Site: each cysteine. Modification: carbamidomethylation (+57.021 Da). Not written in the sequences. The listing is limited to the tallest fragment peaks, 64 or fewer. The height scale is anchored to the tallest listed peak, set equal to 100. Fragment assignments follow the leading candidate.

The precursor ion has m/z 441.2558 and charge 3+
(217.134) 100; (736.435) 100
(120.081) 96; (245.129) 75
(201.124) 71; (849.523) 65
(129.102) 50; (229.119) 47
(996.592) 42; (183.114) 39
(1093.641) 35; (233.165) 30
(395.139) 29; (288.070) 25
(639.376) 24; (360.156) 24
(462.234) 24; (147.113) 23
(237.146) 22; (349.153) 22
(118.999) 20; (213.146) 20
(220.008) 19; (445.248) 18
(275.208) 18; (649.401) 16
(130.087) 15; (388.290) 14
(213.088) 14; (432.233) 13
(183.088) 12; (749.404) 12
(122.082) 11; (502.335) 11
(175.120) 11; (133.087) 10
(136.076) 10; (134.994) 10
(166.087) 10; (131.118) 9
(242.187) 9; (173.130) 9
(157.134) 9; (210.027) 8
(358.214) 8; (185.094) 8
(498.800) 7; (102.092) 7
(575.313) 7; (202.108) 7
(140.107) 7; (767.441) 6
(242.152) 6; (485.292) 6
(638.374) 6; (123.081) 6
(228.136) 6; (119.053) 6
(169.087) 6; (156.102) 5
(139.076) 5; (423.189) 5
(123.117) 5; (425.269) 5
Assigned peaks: 120.081 immonium F, 129.102 y1-H2O, 130.087 y1-NH3, 147.113 y1, 185.094 internal DP-CO, 201.124 a2, 213.088 internal DP, 217.134 internal PF-CO, 228.136 internal NL, 229.119 b2, 242.187 internal LK, 245.129 internal PF, 275.208 y2, 349.153 internal SFN, 358.214 internal PFI, 360.156 internal DPF, 388.290 y3, 425.269 y7^2, 445.248 internal PFIS, 462.234 internal ISFN, 498.800 y8^2, 502.335 y4, 649.401 y5, 736.435 y6, 849.523 y7, 996.592 y8, 1093.641 y9
Match: IDPFISFNLKK
Est. probability: 99%
Modifications: none
Calculated mass: 1320.7442 Da
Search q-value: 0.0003
From protein: Membrane protein PTM1 (PTM1, P32857)
Position in protein: 52-62
Species: Saccharomyces cerevisiae
Observed mass: 1320.746 Da

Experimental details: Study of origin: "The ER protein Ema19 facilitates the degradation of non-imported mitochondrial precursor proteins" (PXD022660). The study's record names Chlamydomonas reinhardtii and Saccharomyces cerevisiae. Experimental condition: material: cell lysate; medium: full medium with 2% glucose; extract: GFP-Trap co-immunoprecipitation, on-bead tryptic digest. Cleavage enzyme: trypsin. The mass spectrometer was Q Exactive HF. Processing: isotope clusters collapsed and converted to charge 1; other peaks left as measured.